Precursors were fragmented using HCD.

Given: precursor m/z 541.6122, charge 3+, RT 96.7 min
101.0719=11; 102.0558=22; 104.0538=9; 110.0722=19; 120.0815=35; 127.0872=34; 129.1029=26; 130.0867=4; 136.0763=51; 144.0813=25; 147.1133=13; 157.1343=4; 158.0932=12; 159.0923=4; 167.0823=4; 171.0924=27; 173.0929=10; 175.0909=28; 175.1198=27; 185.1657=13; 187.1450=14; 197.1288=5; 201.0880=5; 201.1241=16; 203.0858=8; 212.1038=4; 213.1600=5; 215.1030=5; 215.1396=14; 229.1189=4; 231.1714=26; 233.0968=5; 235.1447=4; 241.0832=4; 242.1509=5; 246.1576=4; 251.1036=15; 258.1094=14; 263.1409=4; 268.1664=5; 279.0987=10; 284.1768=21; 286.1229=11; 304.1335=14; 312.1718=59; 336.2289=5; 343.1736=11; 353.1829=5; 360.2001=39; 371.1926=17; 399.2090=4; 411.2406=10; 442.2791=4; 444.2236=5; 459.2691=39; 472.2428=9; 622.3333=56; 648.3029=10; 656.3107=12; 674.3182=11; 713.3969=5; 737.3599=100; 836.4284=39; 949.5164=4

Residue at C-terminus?
Arginine, i.e. R.

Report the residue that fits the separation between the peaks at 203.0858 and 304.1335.
The separation is 101.0477, consistent with threonine (T) at residue mass 101.0477.

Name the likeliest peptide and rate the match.
AMTIQELVDYVNAR
Conf.: high, 99%
Could also be: n/a

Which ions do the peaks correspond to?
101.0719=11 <imm(Q)>; 102.0558=22 <imm(E)>; 104.0538=9 <imm(M)>; 110.0722=19 <?>; 120.0815=35 <?>; 127.0872=34 <?>; 129.1029=26 <?>; 130.0867=4 <?>; 136.0763=51 <imm(Y)>; 144.0813=25 <?>; 147.1133=13 <?>; 157.1343=4 <?>; 158.0932=12 <y1-NH3>; 159.0923=4 <?>; 167.0823=4 <?>; 171.0924=27 <?>; 173.0929=10 <?>; 175.0909=28 <a2>; 175.1198=27 <y1>; 185.1657=13 <int(LV-CO)>; 187.1450=14 <int(TI-CO)>; 197.1288=5 <int(TI-H2O)>; 201.0880=5 <?>; 201.1241=16 <?>; 203.0858=8 <b2>; 212.1038=4 <?>; 213.1600=5 <int(LV)>; 215.1030=5 <int(VD)>; 215.1396=14 <int(TI)>; 229.1189=4 <?>; 231.1714=26 <?>; 233.0968=5 <int(MT)>; 235.1447=4 <int(YV-CO)>; 241.0832=4 <?>; 242.1509=5 <int(IQ)>; 246.1576=4 <y2>; 251.1036=15 <int(DY-CO)>; 258.1094=14 <int(QE)>; 263.1409=4 <int(YV)>; 268.1664=5 <?>; 279.0987=10 <int(DY)>; 284.1768=21 <?>; 286.1229=11 <b3-H2O>; 304.1335=14 <b3>; 312.1718=59 <?>; 336.2289=5 <?>; 343.1736=11 <y3-NH3>; 353.1829=5 <int(IQE-H2O)>; 360.2001=39 <y3>; 371.1926=17 <int(IQE)>; 399.2090=4 <b4-H2O>; 411.2406=10 <?>; 442.2791=4 <?>; 444.2236=5 <?>; 459.2691=39 <y4>; 472.2428=9 <int(TIQE)>; 622.3333=56 <y5>; 648.3029=10 <?>; 656.3107=12 <b6-H2O>; 674.3182=11 <b6>; 713.3969=5 <?>; 737.3599=100 <y6>; 836.4284=39 <y7>; 949.5164=4 <y8>

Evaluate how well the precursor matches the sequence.
Calculation gives m/z 541.6117, hence an error of +0.8 ppm.

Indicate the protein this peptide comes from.
Tyrosine-protein phosphatase non-receptor type 9 (PTPN9, P43378), residues 285 to 298.

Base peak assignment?
The annotation at m/z 737.3599 is y6, which stands for the last 6 residues (DYVNAR), charge 1+.